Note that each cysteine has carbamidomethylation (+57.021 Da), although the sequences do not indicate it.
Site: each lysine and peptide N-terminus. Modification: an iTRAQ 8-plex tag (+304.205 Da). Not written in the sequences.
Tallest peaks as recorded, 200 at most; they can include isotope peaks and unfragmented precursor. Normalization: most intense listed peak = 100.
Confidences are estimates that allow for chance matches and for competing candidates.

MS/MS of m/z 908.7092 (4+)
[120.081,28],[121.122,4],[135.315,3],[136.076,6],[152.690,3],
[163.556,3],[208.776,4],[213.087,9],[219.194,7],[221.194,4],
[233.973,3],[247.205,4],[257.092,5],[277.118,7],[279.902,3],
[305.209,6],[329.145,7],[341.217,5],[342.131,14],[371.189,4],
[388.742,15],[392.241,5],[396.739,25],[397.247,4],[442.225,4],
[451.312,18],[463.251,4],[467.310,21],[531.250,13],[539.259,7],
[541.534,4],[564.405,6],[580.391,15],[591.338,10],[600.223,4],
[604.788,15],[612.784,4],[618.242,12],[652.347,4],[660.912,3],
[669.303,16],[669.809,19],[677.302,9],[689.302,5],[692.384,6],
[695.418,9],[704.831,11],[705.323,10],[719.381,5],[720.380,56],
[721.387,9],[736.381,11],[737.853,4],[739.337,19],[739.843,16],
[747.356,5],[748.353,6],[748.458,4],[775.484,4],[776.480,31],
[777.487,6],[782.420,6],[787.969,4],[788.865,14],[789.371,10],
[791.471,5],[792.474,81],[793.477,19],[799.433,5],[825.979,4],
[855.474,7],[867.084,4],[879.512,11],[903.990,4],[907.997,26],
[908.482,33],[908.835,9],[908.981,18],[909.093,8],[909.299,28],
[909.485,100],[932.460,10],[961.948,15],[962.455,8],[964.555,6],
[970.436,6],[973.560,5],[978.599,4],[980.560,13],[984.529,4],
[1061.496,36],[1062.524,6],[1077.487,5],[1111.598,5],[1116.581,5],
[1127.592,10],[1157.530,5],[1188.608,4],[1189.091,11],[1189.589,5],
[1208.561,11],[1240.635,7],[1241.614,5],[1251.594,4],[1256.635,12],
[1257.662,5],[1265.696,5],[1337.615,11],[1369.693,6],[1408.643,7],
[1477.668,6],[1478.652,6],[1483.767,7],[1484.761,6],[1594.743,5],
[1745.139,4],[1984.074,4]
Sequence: SAGAEPDEFEASVAQELLNLEM(ox)TSP(ox)DLK
Confidence: 30%
Observed mass: 3630.808 Da
Peak annotations: [(121.122, "reporter ion"), (305.209, "intact tag"), (329.145, "int AQE"), (341.217, "int LLN"), (342.131, "int EPD"), (371.189, "int QEL"), (392.241, "b1"), (396.739, "y4 2+"), (442.225, "int AQEL"), (451.312, "y1"), (564.405, "y2"), (591.338, "b4"), (618.242, "int PDEFE"), (692.384, "a5"), (720.380, "b5"), (721.387, "b5 13C"), (792.474, "y4"), (793.477, "y4 13C"), (799.433, "b6-H2O"), (855.474, "y12 2+"), (879.512, "y5"), (932.460, "b7"), (980.560, "y6"), (1061.496, "b8"), (1127.592, "y7"), (1208.561, "b9"), (1256.635, "y8"), (1337.615, "b10"), (1369.693, "y9"), (1408.643, "b11"), (1477.668, "b12-H2O"), (1483.767, "y10"), (1484.761, "y10 13C"), (1594.743, "b13")]

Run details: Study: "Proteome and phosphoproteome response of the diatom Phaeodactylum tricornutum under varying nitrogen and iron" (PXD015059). Sample source (organism): Phaeodactylum tricornutum. Proteolytic enzyme: trypsin. The peptides were measured on LTQ Orbitrap Velos.